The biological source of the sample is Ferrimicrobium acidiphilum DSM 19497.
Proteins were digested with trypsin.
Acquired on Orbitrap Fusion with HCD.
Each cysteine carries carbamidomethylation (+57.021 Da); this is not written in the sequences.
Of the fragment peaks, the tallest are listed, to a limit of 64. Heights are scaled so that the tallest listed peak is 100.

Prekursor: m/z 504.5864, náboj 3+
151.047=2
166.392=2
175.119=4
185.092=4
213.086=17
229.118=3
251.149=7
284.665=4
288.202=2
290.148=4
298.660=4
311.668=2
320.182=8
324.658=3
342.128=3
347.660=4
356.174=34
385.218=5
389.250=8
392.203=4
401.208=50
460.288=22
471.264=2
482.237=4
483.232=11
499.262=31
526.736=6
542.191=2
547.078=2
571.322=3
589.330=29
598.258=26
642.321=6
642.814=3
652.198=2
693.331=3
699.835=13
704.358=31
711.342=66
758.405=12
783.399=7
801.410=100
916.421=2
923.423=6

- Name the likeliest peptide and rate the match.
  - LDRNPDPDEATIR | high

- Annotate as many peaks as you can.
  * 175.119 = y1
* 288.202 = y2
* 389.250 = y3
* 460.288 = y4
* 589.330 = y5
* 704.358 = y6
* 801.410 = y7
* 401.208 = y7++
* 642.321 = y11++
* 699.835 = y12++
* 229.118 = b2
* 385.218 = b3
* 499.262 = b4
* 298.660 = b5++
* 711.342 = b6
* 356.174 = b6++
* 923.423 = b8
* 526.736 = b9++
* 571.322 = y5-H2O
* 783.399 = y7-H2O
* 392.203 = y7-H2O++
* 482.237 = b4-NH3
* 290.148 = b5-NH3++
* 693.331 = b6-H2O
* 347.660 = b6-NH3++
* 471.264 = a4
* 185.092 = internal PD-CO
* 213.086 = internal PD
* 342.128 = internal PDE
* 483.232 = internal DRNP

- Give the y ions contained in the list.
  y1, y2, y3, y4, y5, y6, y7, y11 and y12.

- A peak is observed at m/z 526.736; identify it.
  m/z 526.736 is identified as b9++, representing the first 9 residues (LDRNPDPDE), charge 2+.